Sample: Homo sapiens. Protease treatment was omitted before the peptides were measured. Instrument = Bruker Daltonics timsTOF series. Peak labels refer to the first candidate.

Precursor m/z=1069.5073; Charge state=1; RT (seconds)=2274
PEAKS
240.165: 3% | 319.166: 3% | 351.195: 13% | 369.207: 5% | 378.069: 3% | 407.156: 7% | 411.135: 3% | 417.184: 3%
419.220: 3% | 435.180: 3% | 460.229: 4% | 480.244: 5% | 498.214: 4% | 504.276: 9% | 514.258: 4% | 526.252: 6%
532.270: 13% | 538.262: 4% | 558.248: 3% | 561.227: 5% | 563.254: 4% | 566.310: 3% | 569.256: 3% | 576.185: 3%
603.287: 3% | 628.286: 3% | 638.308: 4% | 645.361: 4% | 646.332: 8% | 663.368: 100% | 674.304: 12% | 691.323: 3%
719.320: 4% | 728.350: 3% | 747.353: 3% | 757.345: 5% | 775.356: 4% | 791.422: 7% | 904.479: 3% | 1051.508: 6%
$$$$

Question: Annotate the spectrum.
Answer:
- internal PGIT, 369.207
- b3, 407.156
- internal PGITY, 532.270
- b5, 561.227
- y5, 566.310
- y6-H2O, 645.361
- y6, 663.368
- b6, 674.304
- a7, 747.353
- b7-H2O, 757.345
- b7, 775.356
- y7, 791.422
- precursor-H2O, 1051.508

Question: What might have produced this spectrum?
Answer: DYQPGITYI
Est. probability: 0.99
Runners-up: n/a

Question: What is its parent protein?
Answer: Protein argonaute-3 (AGO3, Q9H9G7), residues 698 to 706 (not unique: other genes encoding it, 1).

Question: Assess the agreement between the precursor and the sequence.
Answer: The error is -11.9 ppm relative to the theoretical m/z of 1069.5201.